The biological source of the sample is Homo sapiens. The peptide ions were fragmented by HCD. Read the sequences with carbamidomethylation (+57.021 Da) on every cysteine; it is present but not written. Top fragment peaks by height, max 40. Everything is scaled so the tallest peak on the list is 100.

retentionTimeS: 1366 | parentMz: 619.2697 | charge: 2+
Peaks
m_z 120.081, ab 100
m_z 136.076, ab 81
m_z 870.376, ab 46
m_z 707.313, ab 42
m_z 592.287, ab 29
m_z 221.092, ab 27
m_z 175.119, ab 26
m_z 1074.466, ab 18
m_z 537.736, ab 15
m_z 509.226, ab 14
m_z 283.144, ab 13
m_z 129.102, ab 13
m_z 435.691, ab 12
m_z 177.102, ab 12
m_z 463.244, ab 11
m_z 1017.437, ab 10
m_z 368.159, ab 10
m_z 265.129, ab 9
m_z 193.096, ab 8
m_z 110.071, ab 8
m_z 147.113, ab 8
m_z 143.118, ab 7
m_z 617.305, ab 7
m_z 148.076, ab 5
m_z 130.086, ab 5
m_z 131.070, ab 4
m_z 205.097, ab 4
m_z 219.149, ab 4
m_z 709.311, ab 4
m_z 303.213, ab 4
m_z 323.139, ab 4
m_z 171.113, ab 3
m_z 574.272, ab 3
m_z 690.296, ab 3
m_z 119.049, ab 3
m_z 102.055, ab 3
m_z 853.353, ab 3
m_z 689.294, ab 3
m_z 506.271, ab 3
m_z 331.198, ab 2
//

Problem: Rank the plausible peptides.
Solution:
- YGFYDECKR 0.99

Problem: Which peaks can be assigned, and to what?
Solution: 175.119 (y1+) | 303.213 (y2+) | 463.244 (y3+) | 592.287 (y4+) | 707.313 (y5+) | 870.376 (y6+) | 435.691 (y6++) | 1017.437 (y7+) | 509.226 (y7++) | 1074.466 (y8+) | 537.736 (y8++) | 221.092 (b2+) | 368.159 (b3+) | 574.272 (y4-H2O+) | 853.353 (y6-NH3+) | 193.096 (a2+) | 177.102 (GF-CO internal) | 205.097 (GF internal) | 102.055 (imm. E) | 120.081 (imm. F) | 136.076 (imm. Y)

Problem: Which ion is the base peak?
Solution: m/z 120.081, ion imm. F, the immonium ion of phenylalanine.